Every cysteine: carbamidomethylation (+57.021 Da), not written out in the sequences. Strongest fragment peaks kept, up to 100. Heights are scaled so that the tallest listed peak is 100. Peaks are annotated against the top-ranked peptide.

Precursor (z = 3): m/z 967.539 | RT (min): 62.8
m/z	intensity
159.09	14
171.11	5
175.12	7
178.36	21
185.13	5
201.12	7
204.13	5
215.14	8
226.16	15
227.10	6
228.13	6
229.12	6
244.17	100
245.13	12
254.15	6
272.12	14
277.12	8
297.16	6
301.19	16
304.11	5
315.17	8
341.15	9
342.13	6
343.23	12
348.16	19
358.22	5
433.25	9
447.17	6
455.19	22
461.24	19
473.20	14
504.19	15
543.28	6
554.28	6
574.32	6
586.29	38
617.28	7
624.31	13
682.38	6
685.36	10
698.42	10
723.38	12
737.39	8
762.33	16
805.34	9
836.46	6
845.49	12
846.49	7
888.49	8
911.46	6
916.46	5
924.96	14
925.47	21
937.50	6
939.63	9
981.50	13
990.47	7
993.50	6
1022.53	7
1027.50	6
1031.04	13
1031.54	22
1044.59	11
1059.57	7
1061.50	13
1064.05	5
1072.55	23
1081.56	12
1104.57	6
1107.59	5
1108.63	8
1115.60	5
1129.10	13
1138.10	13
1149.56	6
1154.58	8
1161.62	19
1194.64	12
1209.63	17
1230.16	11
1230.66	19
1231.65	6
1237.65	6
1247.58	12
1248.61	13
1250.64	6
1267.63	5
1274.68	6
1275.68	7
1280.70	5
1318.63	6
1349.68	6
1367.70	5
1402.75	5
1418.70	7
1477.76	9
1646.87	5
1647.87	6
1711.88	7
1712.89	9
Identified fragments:
  244.17 y2 +PK
  343.23 y3 +V
  939.63 y9
  1044.59 y19(2+)
  1108.63 y20(2+) +K
  272.12 b2 +(carb)-DL
  473.20 b4 +SN
  586.29 b5 +L
  685.36 b6 +V
  1154.58 b10
  924.96 b16(2+)
  981.50 b17(2+) +L
  1031.04 b18(2+) +V
  1081.56 b19(2+) +T
  1138.10 b20(2+) +L
  1194.64 b21(2+) +L
  1230.16 b22(2+) +A
  226.16 y2-H2O
  341.15 b3-H2O
  455.19 b4-H2O
  1022.53 b9-NH3
  1250.64 b11-NH3
  1349.68 b12-NH3
  1477.76 b13-H2O
  916.46 b16-NH3(2+)
  1072.55 b19-H2O(2+)
  1129.10 b20-H2O(2+)
  297.16 int. LSN-H2O
  315.17 int. LSN
  342.13 int. PED
  925.47 b16(2+) M+1
  1031.54 b18(2+) M+1
  1230.66 b22(2+) M+1
Candidate: (carb)-DLSNLVKPEDIVESEHLVTLLAVVPK
P(correct): 0.85
Runners-up: nothing close
Precursor neutral mass: 2899.595 Da

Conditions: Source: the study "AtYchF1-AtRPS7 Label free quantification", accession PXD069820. Sampled organism(s): Arabidopsis thaliana. The sample: material: whole seedlings; time: 11 days old. Protease: trypsin. MS2 spectra: HCD, acquired on Orbitrap Fusion Lumos.